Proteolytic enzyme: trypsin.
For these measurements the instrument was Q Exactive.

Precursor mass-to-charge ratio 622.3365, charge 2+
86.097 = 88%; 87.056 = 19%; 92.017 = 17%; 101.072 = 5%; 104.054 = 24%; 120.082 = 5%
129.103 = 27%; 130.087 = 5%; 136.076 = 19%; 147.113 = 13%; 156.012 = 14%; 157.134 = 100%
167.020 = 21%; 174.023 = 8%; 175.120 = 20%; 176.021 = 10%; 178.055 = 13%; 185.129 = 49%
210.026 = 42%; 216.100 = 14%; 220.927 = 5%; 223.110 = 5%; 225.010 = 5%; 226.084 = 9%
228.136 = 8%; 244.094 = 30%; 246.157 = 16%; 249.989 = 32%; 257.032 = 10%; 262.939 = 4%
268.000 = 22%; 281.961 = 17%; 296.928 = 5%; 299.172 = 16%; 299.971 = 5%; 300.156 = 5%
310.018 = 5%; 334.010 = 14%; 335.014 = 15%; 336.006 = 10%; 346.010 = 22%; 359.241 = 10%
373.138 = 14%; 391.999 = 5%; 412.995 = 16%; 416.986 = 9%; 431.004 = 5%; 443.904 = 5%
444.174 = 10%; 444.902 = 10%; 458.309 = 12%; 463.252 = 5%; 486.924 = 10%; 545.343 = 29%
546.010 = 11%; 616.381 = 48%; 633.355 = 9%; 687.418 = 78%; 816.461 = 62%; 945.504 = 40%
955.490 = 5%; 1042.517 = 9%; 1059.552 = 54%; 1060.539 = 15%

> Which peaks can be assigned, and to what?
[(175.120, "y1"), (246.157, "y2"), (359.241, "y3"), (458.309, "y4"), (545.343, "y5"), (616.381, "y6"), (687.418, "y7"), (816.461, "y8"), (945.504, "y9"), (1059.552, "y10"), (185.129, "b2"), (299.172, "b3"), (1042.517, "y10-NH3"), (157.134, "a2"), (216.100, "internal-NE-CO"), (226.084, "internal-NE-H2O"), (228.136, "internal-LN"), (244.094, "internal-NE"), (373.138, "internal-NEE"), (444.174, "internal-NEEA"), (86.097, "Imm-L/I"), (87.056, "Imm-N")]

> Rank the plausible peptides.
ALNEEAASVIAR
Certainty: 99%
Could also be: none found